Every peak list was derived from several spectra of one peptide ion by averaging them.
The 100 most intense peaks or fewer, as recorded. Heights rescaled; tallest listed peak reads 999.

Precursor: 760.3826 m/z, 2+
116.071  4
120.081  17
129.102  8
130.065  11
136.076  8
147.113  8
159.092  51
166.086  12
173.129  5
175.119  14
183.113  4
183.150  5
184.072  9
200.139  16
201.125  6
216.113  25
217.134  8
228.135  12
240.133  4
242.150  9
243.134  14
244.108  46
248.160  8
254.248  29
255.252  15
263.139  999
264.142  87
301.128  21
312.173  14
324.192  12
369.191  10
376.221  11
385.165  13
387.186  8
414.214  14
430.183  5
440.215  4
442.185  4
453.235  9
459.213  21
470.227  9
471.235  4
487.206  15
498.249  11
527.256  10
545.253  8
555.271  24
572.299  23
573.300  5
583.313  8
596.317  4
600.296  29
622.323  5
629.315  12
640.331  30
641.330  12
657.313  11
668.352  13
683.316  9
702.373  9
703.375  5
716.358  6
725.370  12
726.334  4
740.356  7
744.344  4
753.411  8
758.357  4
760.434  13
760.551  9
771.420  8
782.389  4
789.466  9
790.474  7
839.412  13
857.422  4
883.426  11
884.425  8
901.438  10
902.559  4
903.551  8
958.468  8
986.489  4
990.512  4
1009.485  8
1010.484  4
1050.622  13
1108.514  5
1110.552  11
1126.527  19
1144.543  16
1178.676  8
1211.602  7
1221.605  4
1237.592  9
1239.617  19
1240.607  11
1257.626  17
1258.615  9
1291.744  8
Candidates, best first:
1. GWGWLGSLETGLPF (prob. 0.99)
PTMs: none; Monoisotopic mass: 1518.7507 Da; Protein match: Antigen 43 (flu, P39180); Taxon: Escherichia coli; Residues whose order the peaks leave open: G1-W2, E9-G11
Ions assigned: 166.09 y_1, 263.14 y_2, 376.22 y_3, 244.11 b_2, 301.13 b_3, 487.21 b_4, 600.30 b_5, 657.31 b_6, 744.34 b_7, 857.42 b_8, 1144.54 b_11, 1257.63 b_12, 726.33 b_7-H2O, 839.41 b_8-H2O, 1126.53 b_11-H2O, 1239.62 b_12-H2O, 216.11 a_2, 459.21 a_4, 572.30 a_5, 629.32 a_6, 716.36 a_7, 173.13 int. SL-CO, 183.11 int. SL-H2O, 201.13 int. SL, 243.13 int. LE, 387.19 int. GSLE, 414.21 int. GWLG, 430.18 int. WGW, 120.08 imm F, 159.09 imm W, 264.14 y_2 isotope, 573.30 a_5 isotope, 1240.61 b_12-H2O isotope, 1258.62 b_12 isotope

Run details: Organism of origin: Escherichia coli. MS2 fragmentation method: HCD.